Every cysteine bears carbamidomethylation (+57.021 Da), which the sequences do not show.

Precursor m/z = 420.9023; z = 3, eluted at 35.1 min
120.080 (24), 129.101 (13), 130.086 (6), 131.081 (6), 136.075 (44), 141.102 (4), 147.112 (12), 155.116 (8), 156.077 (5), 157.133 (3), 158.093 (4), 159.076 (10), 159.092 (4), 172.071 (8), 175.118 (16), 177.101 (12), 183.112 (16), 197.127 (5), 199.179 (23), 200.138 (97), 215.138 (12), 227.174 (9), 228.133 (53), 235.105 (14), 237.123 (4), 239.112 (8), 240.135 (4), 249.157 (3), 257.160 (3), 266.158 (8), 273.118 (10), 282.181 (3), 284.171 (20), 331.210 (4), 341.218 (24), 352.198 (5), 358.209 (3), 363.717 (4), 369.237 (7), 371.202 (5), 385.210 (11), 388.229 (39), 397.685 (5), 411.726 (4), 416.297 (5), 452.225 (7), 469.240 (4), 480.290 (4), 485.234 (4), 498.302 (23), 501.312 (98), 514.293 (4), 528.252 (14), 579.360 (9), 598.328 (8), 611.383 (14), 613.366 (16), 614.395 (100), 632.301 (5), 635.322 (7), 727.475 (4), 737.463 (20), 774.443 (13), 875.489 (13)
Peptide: TGNITYILTHK
P(correct): 99%
PTMs: none | Formula: C57H93N15O17 | Calculated monoisotopic mass: 1259.6874 Da | Precursor error: -1.8 ppm | Bonds covered: 8 of 10 | Protein: CBS domain-containing protein (aakg-1, A0A1T5HUK9) | Location: 560-570 | Precursor neutral mass: 1259.685 Da | Order taken from the database: T1-G2, L8-T9
Ion assignments: 136.075 is imm. Y | 498.302 is y4 | 284.171 is y2 | 611.383 is y5 | 774.443 is y6 | 129.101 is y1-H2O | 875.489 is y7 | 147.112 is y1 | 273.118 is b3 | 159.076 is b2 | 266.158 is y2-H2O | 131.081 is a2 | 130.086 is y1-NH3 | 632.301 is b6-H2O | 469.240 is b5-H2O | 480.290 is y4-H2O

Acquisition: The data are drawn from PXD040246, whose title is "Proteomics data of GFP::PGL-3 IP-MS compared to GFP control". This one is from Caenorhabditis elegans. Sample conditions: material: embryos; treatment: heat stress (26 °C); extract: GFP-Trap immunoprecipitation. Proteins were proteolysed with trypsin. MS/MS on Orbitrap Exploris 480, fragmentation by HCD.